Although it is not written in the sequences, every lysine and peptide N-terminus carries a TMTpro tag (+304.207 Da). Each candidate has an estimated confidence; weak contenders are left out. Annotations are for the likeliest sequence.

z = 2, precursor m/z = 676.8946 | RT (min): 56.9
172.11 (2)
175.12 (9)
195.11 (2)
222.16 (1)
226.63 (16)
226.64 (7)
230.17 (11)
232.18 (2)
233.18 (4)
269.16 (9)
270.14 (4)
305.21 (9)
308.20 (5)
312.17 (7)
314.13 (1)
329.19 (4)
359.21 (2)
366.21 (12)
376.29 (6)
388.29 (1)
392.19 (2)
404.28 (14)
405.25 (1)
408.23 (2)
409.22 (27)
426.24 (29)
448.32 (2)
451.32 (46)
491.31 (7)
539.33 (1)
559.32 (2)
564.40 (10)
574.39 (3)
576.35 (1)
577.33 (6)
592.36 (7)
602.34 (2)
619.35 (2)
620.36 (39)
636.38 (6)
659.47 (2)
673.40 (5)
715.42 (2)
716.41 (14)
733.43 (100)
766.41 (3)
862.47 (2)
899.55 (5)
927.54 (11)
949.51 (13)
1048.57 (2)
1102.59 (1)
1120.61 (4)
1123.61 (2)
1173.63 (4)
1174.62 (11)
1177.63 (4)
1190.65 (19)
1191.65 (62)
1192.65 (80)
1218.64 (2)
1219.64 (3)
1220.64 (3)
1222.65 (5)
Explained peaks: [(175.12, "y1 +R"), (329.19, "y3 +PG"), (426.24, "y4 +P"), (539.33, "y5 +L"), (636.38, "y6 +P"), (733.43, "y7 +P"), (862.47, "y8 +E"), (949.51, "y9 +S"), (404.28, "b1 +V"), (491.31, "b2 +S"), (620.36, "b3 +E"), (927.54, "b6 +PPL"), (312.17, "y3-17"), (408.23, "y4-18"), (409.22, "y4-17"), (619.35, "y6-17"), (716.41, "y7-17"), (602.34, "b3-18"), (376.29, "a1"), (592.36, "a3"), (899.55, "a6"), (195.11, "PP internal"), (308.20, "PPL internal"), (314.13, "SEP internal"), (405.25, "PPLP internal"), (559.32, "PPLPPG internal"), (305.21, "cleaved tag")]
Top candidate: VSEPPLPPGR [99%]
PTMs: only the fixed ones | Formula: C55[13C]7H102N14[15N]2O17 | Theoretical neutral mass: 1351.7784 Da | Precursor error: -2.8 ppm | Matched intensity: 48% | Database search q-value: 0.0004 | Protein match: Titin (Ttn, A2ASS6) | Protein's organism: Mus musculus | Residues the ladder does not order: P8-G9

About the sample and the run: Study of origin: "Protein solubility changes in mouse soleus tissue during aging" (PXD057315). Source organism: Mus musculus. The digestion used trypsin. Instrument: Orbitrap Exploris 480, HCD.